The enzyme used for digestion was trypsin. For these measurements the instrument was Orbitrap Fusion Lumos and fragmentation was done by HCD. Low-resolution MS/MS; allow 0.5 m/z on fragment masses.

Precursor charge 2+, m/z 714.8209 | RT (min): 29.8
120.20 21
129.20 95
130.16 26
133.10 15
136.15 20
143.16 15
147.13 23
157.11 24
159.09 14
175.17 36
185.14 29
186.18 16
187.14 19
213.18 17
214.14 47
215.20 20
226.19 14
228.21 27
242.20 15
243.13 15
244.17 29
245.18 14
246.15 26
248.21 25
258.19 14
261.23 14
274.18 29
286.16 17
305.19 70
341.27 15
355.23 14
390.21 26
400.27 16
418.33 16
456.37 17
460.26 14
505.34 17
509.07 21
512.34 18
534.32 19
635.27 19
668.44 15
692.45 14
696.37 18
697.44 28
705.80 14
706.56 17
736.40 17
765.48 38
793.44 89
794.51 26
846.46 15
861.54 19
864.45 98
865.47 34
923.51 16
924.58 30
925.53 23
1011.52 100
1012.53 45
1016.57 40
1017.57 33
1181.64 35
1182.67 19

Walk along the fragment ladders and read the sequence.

The precursor ion (m/z 714.8209, charge 2+) has a neutral mass of 1427.627 Da.

y fragments, read from the C-terminus, starting with one water and one proton (19.018):
y1 175.17: +156.15 = R
y(n) 534.32: +359.15 = a gap that this step does not resolve
y(n) 635.27: +100.95 = T
y(n) 736.40: +101.13 = T
y(n) 793.44: +57.04 = G
y(n) 864.45: +71.01 = A
y(n) 1011.52: +147.07 = F
y(n) 1181.64: +170.12 = a gap consistent with A + V, or G + L/I
Delta (MH+ - last y): 246.99 = a gap consistent with C(+57.02) + S

b ladder, starting at 1.007 for a proton, read from the N-terminus:
b2 248.21: +247.20 = a gap consistent with C(+57.02) + S
b3 305.19: +56.98 = G
b4 418.33: +113.14 = L/I

Together the steps give {247.20}GLFAGTT{359.15}R, with each open stretch written as its mass. Any L could be I.

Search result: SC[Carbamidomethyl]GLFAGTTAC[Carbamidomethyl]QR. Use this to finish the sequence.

Gap 247.20 -> SC[Carbamidomethyl] (247.063)
Gap 359.15 -> AC[Carbamidomethyl]Q (359.126)
Calculated mass 1427.629 Da; observed 1427.627 Da.

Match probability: 0.99
Peak annotations:
120.20  F immonium
157.11  y1-H2O
175.17  y1
248.21  b2
305.19  b3
390.21  a4
400.27  b4-H2O
418.33  b4
534.32  y4
635.27  y5
705.80  precursor-H2O(2+)
736.40  y6
793.44  y7
846.46  y8-H2O
864.45  y8
865.47  y8 13C
1011.52  y9
1012.53  y9 13C
1181.64  y11
1182.67  y11 13C